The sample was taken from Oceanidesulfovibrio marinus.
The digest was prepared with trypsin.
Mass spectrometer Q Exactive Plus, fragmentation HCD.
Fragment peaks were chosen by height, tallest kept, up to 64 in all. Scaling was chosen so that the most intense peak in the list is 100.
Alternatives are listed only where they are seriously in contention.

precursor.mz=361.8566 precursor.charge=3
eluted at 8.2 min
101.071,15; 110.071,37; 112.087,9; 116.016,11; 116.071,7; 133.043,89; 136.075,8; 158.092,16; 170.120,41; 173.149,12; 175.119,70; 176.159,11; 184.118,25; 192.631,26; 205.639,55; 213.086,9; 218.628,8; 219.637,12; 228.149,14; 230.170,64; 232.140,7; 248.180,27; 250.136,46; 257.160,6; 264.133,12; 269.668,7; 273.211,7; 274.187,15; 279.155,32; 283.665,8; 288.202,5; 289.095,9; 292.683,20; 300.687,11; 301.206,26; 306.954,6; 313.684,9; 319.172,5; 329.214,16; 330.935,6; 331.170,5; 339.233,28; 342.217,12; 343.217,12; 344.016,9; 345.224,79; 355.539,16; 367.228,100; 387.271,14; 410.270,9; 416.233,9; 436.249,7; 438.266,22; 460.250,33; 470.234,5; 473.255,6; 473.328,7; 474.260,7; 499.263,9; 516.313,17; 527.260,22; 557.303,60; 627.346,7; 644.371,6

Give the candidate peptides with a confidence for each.
[+229.1629]-HC[+57.0215]PN[+0.9840]GLR [very high, 99%]

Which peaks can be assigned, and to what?
367.23 -> b1; 133.04 -> Imm-C(cam); 345.22 -> y3; 175.12 -> y1; 230.17 -> cleaved tag; 557.30 -> y5; 110.07 -> Imm-H; 460.25 -> y4; 279.16 -> y5(2+); 339.23 -> a1; 184.12 -> b1(2+); 527.26 -> b2; 158.09 -> y1-17; 264.13 -> b2(2+); 112.09 -> Imm-R-17; 499.26 -> a2; 288.20 -> y2

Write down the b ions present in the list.
b1 and b2.